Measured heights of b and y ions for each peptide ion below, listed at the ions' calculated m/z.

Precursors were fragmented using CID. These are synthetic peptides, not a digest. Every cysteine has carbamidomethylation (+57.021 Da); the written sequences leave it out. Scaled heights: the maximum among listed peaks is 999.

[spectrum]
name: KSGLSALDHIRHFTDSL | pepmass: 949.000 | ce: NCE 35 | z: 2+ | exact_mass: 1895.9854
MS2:
> Mz 273.156 Int 1 = b3
> Mz 334.161 Int 2 = y3
> Mz 386.240 Int 17 = b4
> Mz 435.209 Int 3 = y4
> Mz 455.243 Int 14 = b9 2+
> Mz 473.272 Int 12 = b5
> Mz 544.309 Int 30 = b6
> Mz 563.294 Int 9 = y9 2+
> Mz 582.277 Int 18 = y5
> Mz 657.393 Int 79 = b7
> Mz 658.365 Int 61 = b12 2+
> Mz 677.349 Int 5 = y11 2+
> Mz 712.868 Int 6 = y12 2+
> Mz 719.336 Int 111 = y6
> Mz 731.899 Int 205 = b13 2+
> Mz 756.384 Int 36 = y13 2+
> Mz 772.420 Int 475 = b8
> Mz 782.423 Int 98 = b14 2+
> Mz 839.937 Int 999 = b15 2+
> Mz 841.436 Int 252 = y15 2+
> Mz 875.437 Int 290 = y7
> Mz 883.453 Int 191 = b16 2+
> Mz 884.952 Int 437 = y16 2+
> Mz 909.479 Int 88 = b9
> Mz 988.521 Int 88 = y8
> Mz 1022.563 Int 149 = b10
> Mz 1125.580 Int 632 = y9
> Mz 1178.664 Int 110 = b11
> Mz 1240.607 Int 123 = y10
> Mz 1315.723 Int 41 = b12
> Mz 1353.691 Int 55 = y11
> Mz 1424.728 Int 37 = y12
> Mz 1462.791 Int 7 = b13
> Mz 1511.760 Int 52 = y13
> Mz 1563.839 Int 1 = b14
> Mz 1624.844 Int 2 = y14
> Mz 1678.866 Int 1 = b15
> Mz 1681.866 Int 7 = y15
> Mz 1768.898 Int 5 = y16

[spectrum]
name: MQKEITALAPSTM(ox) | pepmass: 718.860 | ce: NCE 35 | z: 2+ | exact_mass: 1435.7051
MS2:
> Mz 260.106 Int 11 = b2
> Mz 267.101 Int 46 = y2
> Mz 354.133 Int 18 = y3
> Mz 366.191 Int 3 = b6 2+
> Mz 388.201 Int 11 = b3
> Mz 451.186 Int 758 = y4
> Mz 458.252 Int 32 = b8 2+
> Mz 517.244 Int 28 = b4
> Mz 522.223 Int 799 = y5
> Mz 542.297 Int 12 = b10 2+
> Mz 589.310 Int 7 = y11 2+
> Mz 630.328 Int 124 = b5
> Mz 635.307 Int 152 = y6
> Mz 636.337 Int 60 = b12 2+
> Mz 653.340 Int 267 = y12 2+
> Mz 706.344 Int 61 = y7
> Mz 731.376 Int 52 = b6
> Mz 802.413 Int 139 = b7
> Mz 807.392 Int 105 = y8
> Mz 915.497 Int 779 = b8
> Mz 920.476 Int 36 = y9
> Mz 986.534 Int 999 = b9
> Mz 1049.518 Int 13 = y10
> Mz 1083.587 Int 16 = b10
> Mz 1170.619 Int 20 = b11
> Mz 1177.613 Int 31 = y11
> Mz 1271.666 Int 58 = b12
> Mz 1305.672 Int 2 = y12

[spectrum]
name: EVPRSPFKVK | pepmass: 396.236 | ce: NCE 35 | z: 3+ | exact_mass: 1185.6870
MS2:
> Mz 147.113 Int 30 = y1
> Mz 187.642 Int 2 = y3 2+
> Mz 229.118 Int 100 = b2
> Mz 246.181 Int 5 = y2
> Mz 261.176 Int 2 = y4 2+
> Mz 285.156 Int 1 = b5 2+
> Mz 309.702 Int 14 = y5 2+
> Mz 333.682 Int 2 = b6 2+
> Mz 353.218 Int 14 = y6 2+
> Mz 374.276 Int 16 = y3
> Mz 407.216 Int 18 = b7 2+
> Mz 431.269 Int 12 = y7 2+
> Mz 471.264 Int 64 = b8 2+
> Mz 479.795 Int 999 = y8 2+
> Mz 482.272 Int 2 = b4
> Mz 520.798 Int 44 = b9 2+
> Mz 521.345 Int 33 = y4
> Mz 569.304 Int 1 = b5
> Mz 618.397 Int 10 = y5
> Mz 705.429 Int 1 = y6
> Mz 813.425 Int 1 = b7

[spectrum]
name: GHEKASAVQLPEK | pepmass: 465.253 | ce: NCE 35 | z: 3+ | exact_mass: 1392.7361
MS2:
> Mz 147.113 Int 82 = y1
> Mz 187.108 Int 5 = y3 2+
> Mz 195.088 Int 323 = b2
> Mz 226.616 Int 11 = b4 2+
> Mz 262.135 Int 29 = b5 2+
> Mz 276.155 Int 45 = y2
> Mz 305.651 Int 73 = b6 2+
> Mz 307.679 Int 72 = y5 2+
> Mz 324.130 Int 316 = b3
> Mz 341.169 Int 175 = b7 2+
> Mz 357.213 Int 175 = y6 2+
> Mz 373.208 Int 849 = y3
> Mz 390.704 Int 475 = b8 2+
> Mz 392.732 Int 44 = y7 2+
> Mz 436.248 Int 34 = y8 2+
> Mz 452.225 Int 413 = b4
> Mz 454.733 Int 393 = b9 2+
> Mz 471.766 Int 3 = y9 2+
> Mz 486.292 Int 647 = y4
> Mz 511.275 Int 316 = b10 2+
> Mz 523.262 Int 152 = b5
> Mz 535.814 Int 127 = y10 2+
> Mz 559.801 Int 53 = b11 2+
> Mz 600.335 Int 662 = y11 2+
> Mz 610.294 Int 117 = b6
> Mz 614.351 Int 999 = y5
> Mz 624.323 Int 264 = b12 2+
> Mz 668.865 Int 10 = y12 2+
> Mz 681.331 Int 209 = b7
> Mz 713.419 Int 316 = y6
> Mz 780.400 Int 147 = b8
> Mz 784.456 Int 121 = y7
> Mz 871.488 Int 36 = y8
> Mz 908.458 Int 39 = b9
> Mz 942.525 Int 36 = y9
> Mz 1021.543 Int 59 = b10

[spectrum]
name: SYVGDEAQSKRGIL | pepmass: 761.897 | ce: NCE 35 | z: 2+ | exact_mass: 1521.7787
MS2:
> Mz 245.186 Int 14 = y2
> Mz 251.103 Int 165 = b2
> Mz 302.207 Int 15 = y3
> Mz 350.171 Int 74 = b3
> Mz 401.251 Int 34 = y7 2+
> Mz 407.193 Int 21 = b4
> Mz 436.769 Int 48 = y8 2+
> Mz 458.309 Int 189 = y4
> Mz 501.291 Int 242 = y9 2+
> Mz 522.219 Int 136 = b5
> Mz 533.246 Int 4 = b10 2+
> Mz 558.804 Int 82 = y10 2+
> Mz 586.404 Int 108 = y5
> Mz 587.315 Int 410 = y11 2+
> Mz 611.297 Int 125 = b11 2+
> Mz 636.849 Int 999 = y12 2+
> Mz 639.807 Int 56 = b12 2+
> Mz 651.262 Int 48 = b6
> Mz 673.436 Int 419 = y6
> Mz 696.349 Int 424 = b13 2+
> Mz 718.381 Int 111 = y13 2+
> Mz 722.299 Int 53 = b7
> Mz 801.494 Int 263 = y7
> Mz 850.358 Int 43 = b8
> Mz 872.531 Int 479 = y8
> Mz 937.390 Int 32 = b9
> Mz 1001.574 Int 561 = y9
> Mz 1065.485 Int 35 = b10
> Mz 1116.601 Int 119 = y10
> Mz 1173.622 Int 501 = y11
> Mz 1221.586 Int 13 = b11
> Mz 1272.691 Int 135 = y12
> Mz 1278.607 Int 5 = b12
> Mz 1391.691 Int 2 = b13

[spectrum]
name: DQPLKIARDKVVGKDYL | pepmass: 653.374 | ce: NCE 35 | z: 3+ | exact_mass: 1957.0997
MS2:
> Mz 244.093 Int 69 = b2
> Mz 295.165 Int 40 = y2
> Mz 298.158 Int 4 = y5 2+
> Mz 341.146 Int 17 = b3
> Mz 348.208 Int 1 = b6 2+
> Mz 397.226 Int 19 = y7 2+
> Mz 410.192 Int 9 = y3
> Mz 454.230 Int 29 = b4
> Mz 461.274 Int 32 = y8 2+
> Mz 461.777 Int 32 = b8 2+
> Mz 518.787 Int 18 = y9 2+
> Mz 519.291 Int 77 = b9 2+
> Mz 538.287 Int 50 = y4
> Mz 582.325 Int 28 = b5
> Mz 583.338 Int 67 = b10 2+
> Mz 595.309 Int 67 = y5
> Mz 596.838 Int 117 = y10 2+
> Mz 632.872 Int 163 = b11 2+
> Mz 682.406 Int 49 = b12 2+
> Mz 688.898 Int 90 = y12 2+
> Mz 694.377 Int 95 = y6
> Mz 695.409 Int 41 = b6
> Mz 710.917 Int 69 = b13 2+
> Mz 752.946 Int 148 = y13 2+
> Mz 766.446 Int 57 = b7
> Mz 774.965 Int 96 = b14 2+
> Mz 793.445 Int 93 = y7
> Mz 809.488 Int 44 = y14 2+
> Mz 832.478 Int 104 = b15 2+
> Mz 858.014 Int 999 = y15 2+
> Mz 914.010 Int 32 = b16 2+
> Mz 921.540 Int 42 = y8
> Mz 922.547 Int 52 = b8
> Mz 1036.567 Int 8 = y9
> Mz 1037.574 Int 13 = b9
> Mz 1165.669 Int 1 = b10
> Mz 1192.668 Int 4 = y10
> Mz 1264.737 Int 1 = b11
> Mz 1376.790 Int 1 = y12

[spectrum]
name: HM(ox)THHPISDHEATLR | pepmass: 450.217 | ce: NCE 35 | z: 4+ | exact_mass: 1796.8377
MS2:
> Mz 143.054 Int 2 = b2 2+
> Mz 175.074 Int 140 = b4 3+
> Mz 175.119 Int 140 = y1
> Mz 195.129 Int 24 = y3 2+
> Mz 230.648 Int 20 = y4 2+
> Mz 242.801 Int 37 = y6 3+
> Mz 253.111 Int 14 = b6 3+
> Mz 262.108 Int 20 = b4 2+
> Mz 281.144 Int 17 = y7 3+
> Mz 285.102 Int 100 = b2
> Mz 288.203 Int 58 = y2
> Mz 290.806 Int 13 = b7 3+
> Mz 295.169 Int 25 = y5 2+
> Mz 310.154 Int 19 = y8 3+
> Mz 330.637 Int 745 = b5 2+
> Mz 358.159 Int 154 = b9 3+
> Mz 363.698 Int 320 = y6 2+
> Mz 379.164 Int 121 = b6 2+
> Mz 380.200 Int 999 = y10 3+
> Mz 386.149 Int 74 = b3
> Mz 389.251 Int 242 = y3
> Mz 403.845 Int 635 = b10 3+
> Mz 425.886 Int 584 = y11 3+
> Mz 435.706 Int 267 = b7 2+
> Mz 460.288 Int 568 = y4
> Mz 464.728 Int 203 = y8 2+
> Mz 470.539 Int 226 = b12 3+
> Mz 471.573 Int 67 = y12 3+
> Mz 479.222 Int 52 = b8 2+
> Mz 505.255 Int 238 = y13 3+
> Mz 521.270 Int 84 = y9 2+
> Mz 523.208 Int 490 = b4
> Mz 536.735 Int 479 = b9 2+
> Mz 554.267 Int 183 = y14 3+
> Mz 589.330 Int 382 = y5
> Mz 605.265 Int 328 = b10 2+
> Mz 638.326 Int 65 = y11 2+
> Mz 660.267 Int 240 = b5
> Mz 705.304 Int 13 = b12 2+
> Mz 726.389 Int 58 = y6
> Mz 755.828 Int 3 = b13 2+
> Mz 757.320 Int 5 = b6
> Mz 757.379 Int 5 = y13 2+
> Mz 812.370 Int 6 = b14 2+
> Mz 841.416 Int 12 = y7
> Mz 870.404 Int 2 = b7
> Mz 928.448 Int 84 = y8
> Mz 1041.532 Int 6 = y9
> Mz 1072.463 Int 18 = b9
> Mz 1138.585 Int 3 = y10

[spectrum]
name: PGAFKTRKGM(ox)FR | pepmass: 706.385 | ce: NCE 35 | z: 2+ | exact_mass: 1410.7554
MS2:
> Mz 226.119 Int 27 = b3
> Mz 322.187 Int 61 = y2
> Mz 373.187 Int 46 = b4
> Mz 469.223 Int 17 = y3
> Mz 472.277 Int 44 = b9 2+
> Mz 501.282 Int 75 = b5
> Mz 520.295 Int 45 = y8 2+
> Mz 526.244 Int 67 = y4
> Mz 593.829 Int 91 = y9 2+
> Mz 602.330 Int 42 = b6
> Mz 619.329 Int 155 = b11 2+
> Mz 654.339 Int 294 = y5
> Mz 657.859 Int 999 = y11 2+
> Mz 758.431 Int 191 = b7
> Mz 810.440 Int 60 = y6
> Mz 886.526 Int 126 = b8
> Mz 911.488 Int 61 = y7
> Mz 1039.583 Int 24 = y8
> Mz 1237.651 Int 174 = b11

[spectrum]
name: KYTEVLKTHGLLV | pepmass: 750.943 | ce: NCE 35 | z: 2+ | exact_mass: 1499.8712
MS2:
> Mz 231.170 Int 11 = y2
> Mz 292.166 Int 3 = b2
> Mz 320.195 Int 5 = y6 2+
> Mz 384.242 Int 12 = y7 2+
> Mz 393.213 Int 12 = b3
> Mz 401.276 Int 9 = y4
> Mz 431.755 Int 11 = b7 2+
> Mz 440.784 Int 13 = y8 2+
> Mz 482.279 Int 11 = b8 2+
> Mz 490.319 Int 10 = y9 2+
> Mz 522.256 Int 63 = b4
> Mz 538.335 Int 64 = y5
> Mz 579.319 Int 31 = b10 2+
> Mz 605.364 Int 41 = y11 2+
> Mz 621.324 Int 145 = b5
> Mz 635.861 Int 387 = b11 2+
> Mz 639.382 Int 88 = y6
> Mz 686.895 Int 249 = y12 2+
> Mz 692.403 Int 999 = b12 2+
> Mz 734.408 Int 251 = b6
> Mz 767.477 Int 90 = y7
> Mz 862.503 Int 86 = b7
> Mz 880.561 Int 188 = y8
> Mz 963.551 Int 38 = b8
> Mz 979.630 Int 89 = y9
> Mz 1100.610 Int 53 = b9
> Mz 1108.672 Int 46 = y10
> Mz 1157.631 Int 6 = b10
> Mz 1209.720 Int 104 = y11
> Mz 1270.715 Int 18 = b11
> Mz 1372.783 Int 24 = y12

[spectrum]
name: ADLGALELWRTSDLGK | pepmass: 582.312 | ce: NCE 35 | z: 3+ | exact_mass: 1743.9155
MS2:
> Mz 187.071 Int 26 = b2
> Mz 204.134 Int 1 = y2
> Mz 260.142 Int 2 = y5 2+
> Mz 300.155 Int 52 = b3
> Mz 317.218 Int 23 = y3
> Mz 357.177 Int 24 = b4
> Mz 388.717 Int 30 = y7 2+
> Mz 428.214 Int 68 = b5
> Mz 432.245 Int 4 = y4
> Mz 481.756 Int 61 = y8 2+
> Mz 519.277 Int 8 = y5
> Mz 538.298 Int 39 = y9 2+
> Mz 541.298 Int 37 = b6
> Mz 563.306 Int 144 = b10 2+
> Mz 602.820 Int 230 = y10 2+
> Mz 613.830 Int 9 = b11 2+
> Mz 620.325 Int 41 = y6
> Mz 657.346 Int 4 = b12 2+
> Mz 659.362 Int 621 = y11 2+
> Mz 670.341 Int 24 = b7
> Mz 694.880 Int 169 = y12 2+
> Mz 714.859 Int 16 = b13 2+
> Mz 723.391 Int 999 = y13 2+
> Mz 771.402 Int 11 = b14 2+
> Mz 776.426 Int 2 = y7
> Mz 779.933 Int 674 = y14 2+
> Mz 783.425 Int 23 = b8
> Mz 837.446 Int 56 = y15 2+
> Mz 962.505 Int 1 = y8
> Mz 969.504 Int 9 = b9
> Mz 1125.605 Int 1 = b10
> Mz 1317.716 Int 1 = y11

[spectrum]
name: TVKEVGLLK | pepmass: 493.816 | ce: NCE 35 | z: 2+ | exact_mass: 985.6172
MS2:
> Mz 147.113 Int 31 = y1
> Mz 201.123 Int 104 = b2
> Mz 215.655 Int 1 = y4 2+
> Mz 260.197 Int 43 = y2
> Mz 307.679 Int 1 = b6 2+
> Mz 329.218 Int 15 = b3
> Mz 364.221 Int 4 = b7 2+
> Mz 373.281 Int 12 = y3
> Mz 393.758 Int 999 = y7 2+
> Mz 420.763 Int 1 = b8 2+
> Mz 430.302 Int 90 = y4
> Mz 443.292 Int 106 = y8 2+
> Mz 458.261 Int 76 = b4
> Mz 529.371 Int 161 = y5
> Mz 557.329 Int 34 = b5
> Mz 614.351 Int 3 = b6
> Mz 658.413 Int 363 = y6
> Mz 727.435 Int 66 = b7
> Mz 786.508 Int 729 = y7
> Mz 840.519 Int 93 = b8
> Mz 885.577 Int 6 = y8